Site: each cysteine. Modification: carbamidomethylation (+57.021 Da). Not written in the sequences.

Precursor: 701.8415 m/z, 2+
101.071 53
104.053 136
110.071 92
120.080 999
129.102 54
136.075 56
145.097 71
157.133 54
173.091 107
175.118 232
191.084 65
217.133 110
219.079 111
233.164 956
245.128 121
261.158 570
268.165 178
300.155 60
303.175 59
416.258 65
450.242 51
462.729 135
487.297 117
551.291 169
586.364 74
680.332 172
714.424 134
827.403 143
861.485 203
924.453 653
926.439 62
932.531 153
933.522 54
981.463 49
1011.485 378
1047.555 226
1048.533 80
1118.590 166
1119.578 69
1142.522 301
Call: FLMSPFETGFAR - 99%
Mods: none | Elemental formula: C66H95N15O17S | Precursor error: -4.7 ppm | Intensity explained: 70% | Cleavages seen: 8 of 11 | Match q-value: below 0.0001 | Source protein: Putative Molecular chaperone (NITMOv2_2007, A0A0K2GC51) | Residues: 37-48 | Measured neutral mass: 1401.668 Da
Peak annotations:
101.071 53 n/a
104.053 136 Imm-M
110.071 92 n/a
120.080 999 Imm-F
129.102 54 n/a
136.075 56 n/a
145.097 71 n/a
157.133 54 n/a
173.091 107 n/a
175.118 232 y1
191.084 65 internal MS-CO
217.133 110 internal PF-CO
219.079 111 internal MS
233.164 956 a2
245.128 121 internal PF
261.158 570 b2
268.165 178 n/a
300.155 60 n/a
303.175 59 n/a
416.258 65 n/a
450.242 51 y4
462.729 135 y8++
487.297 117 n/a
551.291 169 y5
586.364 74 n/a
680.332 172 y6
714.424 134 n/a
827.403 143 y7
861.485 203 n/a
924.453 653 y8
926.439 62 n/a
932.531 153 n/a
933.522 54 n/a
981.463 49 n/a
1011.485 378 y9
1047.555 226 n/a
1048.533 80 n/a
1118.590 166 n/a
1119.578 69 n/a
1142.522 301 y10
Apparently also in the isolation window: ATLADAFQVALQR (2+, m/z 702.38): 173.091 -> b2, 303.175 -> y2, 416.258 -> y3, 487.297 -> y4, 586.364 -> y5, 714.424 -> y6, 861.485 -> y7, 932.531 -> y8, 1047.555 -> y9, 1118.590 -> y10

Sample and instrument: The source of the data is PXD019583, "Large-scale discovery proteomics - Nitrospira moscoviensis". The sample comes from Nitrospira moscoviensis. Experimental condition: run type: fraction series; strain: M-1; genome: NZ_CP011801.1; material: cells; medium: NOB mineral salts medium with nitrite; setting: membrane bioreactor, steady state; extract: soluble protein fraction, high pH reversed-phase fractionated; fraction: high pH fraction 8. For digestion, trypsin was used. Analysis was carried out on Q Exactive.